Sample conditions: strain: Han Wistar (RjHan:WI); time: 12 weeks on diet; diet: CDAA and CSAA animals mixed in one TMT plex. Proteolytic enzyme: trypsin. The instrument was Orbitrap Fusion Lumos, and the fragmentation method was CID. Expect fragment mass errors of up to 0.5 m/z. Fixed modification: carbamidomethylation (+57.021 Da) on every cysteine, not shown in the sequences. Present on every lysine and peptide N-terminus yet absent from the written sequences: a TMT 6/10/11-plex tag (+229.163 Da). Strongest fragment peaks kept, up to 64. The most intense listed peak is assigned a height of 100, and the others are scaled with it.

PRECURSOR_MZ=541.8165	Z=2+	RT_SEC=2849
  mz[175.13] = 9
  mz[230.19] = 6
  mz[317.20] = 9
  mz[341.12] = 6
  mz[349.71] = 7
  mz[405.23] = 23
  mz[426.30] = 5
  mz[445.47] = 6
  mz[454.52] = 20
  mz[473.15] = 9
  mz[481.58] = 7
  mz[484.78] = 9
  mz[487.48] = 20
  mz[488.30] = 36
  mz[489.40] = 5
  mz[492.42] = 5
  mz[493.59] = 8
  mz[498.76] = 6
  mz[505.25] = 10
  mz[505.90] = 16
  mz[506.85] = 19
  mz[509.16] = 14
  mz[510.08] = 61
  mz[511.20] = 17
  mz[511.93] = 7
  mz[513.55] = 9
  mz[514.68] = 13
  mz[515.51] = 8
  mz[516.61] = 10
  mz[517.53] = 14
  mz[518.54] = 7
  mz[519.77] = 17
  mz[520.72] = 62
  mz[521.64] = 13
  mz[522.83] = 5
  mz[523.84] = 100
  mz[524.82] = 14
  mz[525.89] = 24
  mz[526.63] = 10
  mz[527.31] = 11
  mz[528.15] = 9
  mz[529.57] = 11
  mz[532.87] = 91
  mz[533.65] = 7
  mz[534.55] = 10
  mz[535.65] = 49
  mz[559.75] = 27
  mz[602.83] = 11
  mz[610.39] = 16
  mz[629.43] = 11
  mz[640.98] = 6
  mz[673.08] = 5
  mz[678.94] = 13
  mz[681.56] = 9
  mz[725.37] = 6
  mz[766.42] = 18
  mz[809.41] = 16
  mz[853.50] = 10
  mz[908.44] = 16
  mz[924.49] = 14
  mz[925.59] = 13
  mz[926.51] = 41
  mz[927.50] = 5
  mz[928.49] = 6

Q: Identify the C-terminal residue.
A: That is arginine (R).

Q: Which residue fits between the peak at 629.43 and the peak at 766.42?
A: Between the peaks lies a gap of 136.99, matching histidine (H), for which the residue mass is 137.06.

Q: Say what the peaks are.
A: 175.13 (y1), 473.15 (y4), 629.43 (y6), 766.42 (y7), 317.20 (b1), 610.39 (b4), 681.56 (b5), 809.41 (b6), 908.44 (b7), 426.30 (a2), 532.87 (p-H2O++)

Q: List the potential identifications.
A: SHGVAQVR (99%)

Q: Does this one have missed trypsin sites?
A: No.